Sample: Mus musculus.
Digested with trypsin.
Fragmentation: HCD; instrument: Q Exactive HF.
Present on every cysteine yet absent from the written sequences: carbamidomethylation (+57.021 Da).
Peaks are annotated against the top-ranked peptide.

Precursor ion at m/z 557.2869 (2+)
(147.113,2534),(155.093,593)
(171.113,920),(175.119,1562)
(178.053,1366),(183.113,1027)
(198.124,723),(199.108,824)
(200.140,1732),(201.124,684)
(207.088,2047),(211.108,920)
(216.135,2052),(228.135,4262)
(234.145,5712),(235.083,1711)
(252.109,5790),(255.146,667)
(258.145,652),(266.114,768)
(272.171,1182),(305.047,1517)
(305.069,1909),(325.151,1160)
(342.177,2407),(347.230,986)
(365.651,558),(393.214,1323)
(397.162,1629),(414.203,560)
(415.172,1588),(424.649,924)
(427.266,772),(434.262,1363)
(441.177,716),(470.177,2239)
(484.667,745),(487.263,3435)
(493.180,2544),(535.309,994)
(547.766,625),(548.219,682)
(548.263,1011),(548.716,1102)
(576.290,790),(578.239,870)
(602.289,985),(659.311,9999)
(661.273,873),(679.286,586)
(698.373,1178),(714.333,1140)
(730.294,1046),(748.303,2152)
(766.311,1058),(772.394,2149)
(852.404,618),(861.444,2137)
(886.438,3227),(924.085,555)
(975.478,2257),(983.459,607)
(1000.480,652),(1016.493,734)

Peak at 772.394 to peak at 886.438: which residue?
Gap of 114.044 observed, consistent with residue mass 114.043 for asparagine (N).

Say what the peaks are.
y1 at 175.119; a2 at 200.140; b2-17 at 211.108; b2 at 228.135; y2-17 at 255.146; y2 at 272.171; b3-17 at 325.151; b3 at 342.177; y4 at 487.263; y5 at 602.289; y6 at 659.311; y7 at 772.394; y8 at 886.438; y9-17 at 983.459; y9 at 1000.480

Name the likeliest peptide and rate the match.
* LNNIGDTNPR [0.99]